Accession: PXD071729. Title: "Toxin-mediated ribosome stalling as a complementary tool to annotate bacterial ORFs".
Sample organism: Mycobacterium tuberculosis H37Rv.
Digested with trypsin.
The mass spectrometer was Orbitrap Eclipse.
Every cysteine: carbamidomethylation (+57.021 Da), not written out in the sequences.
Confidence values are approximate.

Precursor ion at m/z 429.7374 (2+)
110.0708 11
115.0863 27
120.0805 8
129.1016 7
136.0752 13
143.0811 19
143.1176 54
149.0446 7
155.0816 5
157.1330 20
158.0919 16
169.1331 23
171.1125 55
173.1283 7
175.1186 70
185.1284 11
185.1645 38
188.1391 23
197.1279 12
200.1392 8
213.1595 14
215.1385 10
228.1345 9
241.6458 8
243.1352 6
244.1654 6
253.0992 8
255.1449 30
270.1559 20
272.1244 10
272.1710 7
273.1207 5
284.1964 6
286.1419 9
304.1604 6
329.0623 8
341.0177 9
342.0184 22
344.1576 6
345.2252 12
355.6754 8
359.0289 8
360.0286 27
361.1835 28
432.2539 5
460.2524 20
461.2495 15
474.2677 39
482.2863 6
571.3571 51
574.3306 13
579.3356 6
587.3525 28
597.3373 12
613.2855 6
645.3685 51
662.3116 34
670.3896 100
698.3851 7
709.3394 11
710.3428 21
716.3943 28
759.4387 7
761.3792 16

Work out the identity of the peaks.
175.1186 y1, 361.1835 y3, 474.2677 y4, 587.3525 y5, 716.3943 y6, 143.0811 b2, 272.1244 b3, 158.0919 y1-NH3, 273.1207 y2-NH3, 344.1576 y3-NH3, 698.3851 y6-H2O, 115.0863 a2

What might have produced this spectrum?
AAELLADR (prob. 0.99)